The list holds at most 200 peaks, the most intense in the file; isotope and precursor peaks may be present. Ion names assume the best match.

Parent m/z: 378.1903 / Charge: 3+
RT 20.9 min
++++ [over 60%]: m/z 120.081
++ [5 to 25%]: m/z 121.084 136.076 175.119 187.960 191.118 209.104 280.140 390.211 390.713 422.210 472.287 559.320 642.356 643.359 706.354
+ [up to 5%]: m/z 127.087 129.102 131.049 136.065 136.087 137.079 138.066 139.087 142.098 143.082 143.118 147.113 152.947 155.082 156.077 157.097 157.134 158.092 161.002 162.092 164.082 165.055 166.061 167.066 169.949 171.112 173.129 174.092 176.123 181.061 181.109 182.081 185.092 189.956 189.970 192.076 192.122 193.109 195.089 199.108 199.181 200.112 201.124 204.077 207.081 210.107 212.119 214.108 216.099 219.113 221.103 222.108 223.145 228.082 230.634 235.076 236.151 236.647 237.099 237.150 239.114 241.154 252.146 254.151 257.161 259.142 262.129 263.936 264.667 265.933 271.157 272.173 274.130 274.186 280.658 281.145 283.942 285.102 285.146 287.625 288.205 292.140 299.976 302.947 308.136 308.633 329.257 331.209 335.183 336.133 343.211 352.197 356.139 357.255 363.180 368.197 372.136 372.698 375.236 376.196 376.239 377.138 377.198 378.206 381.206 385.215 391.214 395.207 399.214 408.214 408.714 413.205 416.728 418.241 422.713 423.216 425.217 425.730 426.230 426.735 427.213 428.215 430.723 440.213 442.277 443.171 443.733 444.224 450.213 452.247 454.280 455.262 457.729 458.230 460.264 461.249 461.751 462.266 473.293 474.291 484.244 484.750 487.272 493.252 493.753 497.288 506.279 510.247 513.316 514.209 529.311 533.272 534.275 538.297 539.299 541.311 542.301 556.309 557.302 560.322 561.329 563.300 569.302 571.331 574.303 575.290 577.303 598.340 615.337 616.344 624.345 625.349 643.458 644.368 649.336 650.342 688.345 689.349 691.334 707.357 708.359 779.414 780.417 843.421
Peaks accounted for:
y1 +R: 175.119
y2 +V: 274.186
y3 +T: 375.236
y4 +P: 472.287
y4++: 236.647
y5 +S: 559.320
y6 +M(ox): 706.354
y7 +H: 843.421
y7++: 422.210
y8++ +A: 457.729
y9++ +A: 493.252
b2 +FA: 219.113
b4 +AH: 427.213
b4++: 214.108
b5++ +M(ox): 287.625
y1-NH3: 158.092
y2-NH3: 257.161
y4-H2O: 454.280
y4-NH3: 455.262
y5-H2O: 541.311
y5-H2O++: 271.157
y6-CH4SO: 642.356
y6-H2O: 688.345
y7-CH4SO: 779.414
y7-CH4SO++: 390.211
y7-H2O++: 413.205
y8-CH4SO++: 425.730
y9-CH4SO++: 461.249
y9-H2O++: 484.244
b5-CH4SO: 510.247
a2: 191.118
a4: 399.214
int AA: 143.082
int SP-CO: 157.097
int PT-CO: 171.112
int TV-CO: 173.129
int AH-CO: 181.109
int SP: 185.092
int PT: 199.108
int TV: 201.124
int M(ox)S-CO: 207.081
int AH: 209.104
int M(ox)S: 235.076
int AAH: 280.140
int HM(ox): 285.102
int AHM(ox): 356.139
int HM(ox)S: 372.136
int AHM(ox)S: 443.171
immonium F: 120.081
immonium F M+1: 121.084
y1 M+1: 176.123
a2 M+1: 192.122
int AH M+1: 210.107
y4++ M+1: 237.150
int AAH M+1: 281.145
y3 M+1: 376.239
y7-CH4SO++ M+1: 390.713
y7-CH4SO++ M+2: 391.214
y7++ M+1: 422.713
y7++ M+2: 423.216
y8-CH4SO++ M+1: 426.230
y8-CH4SO++ M+2: 426.735
b4 M+1: 428.215
y8++ M+1: 458.230
y9-CH4SO++ M+1: 461.751
y4 M+1: 473.293
y4 M+2: 474.291
y9-H2O++ M+1: 484.750
y9++ M+1: 493.753
y5 M+1: 560.322
y5 M+2: 561.329
y6-CH4SO M+1: 643.359
y6-CH4SO M+2: 644.368
y6-H2O M+1: 689.349
y6 M+1: 707.357
y6 M+2: 708.359
y7-CH4SO M+1: 780.417
Proposed sequence: FAAHM(ox)SPTVR (0.99)
Formula: C49H77N15O14S
Calculated mass: 1131.5495 Da
Precursor mass error: -0.4 ppm
Bond coverage: 9 of 9
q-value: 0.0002
Organism: Salpingoeca rosetta
Observed mass: 1131.549 Da
Order taken from the database: none

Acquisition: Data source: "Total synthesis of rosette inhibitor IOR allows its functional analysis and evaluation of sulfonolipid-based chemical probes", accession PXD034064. The proteins were cleaved with trypsin.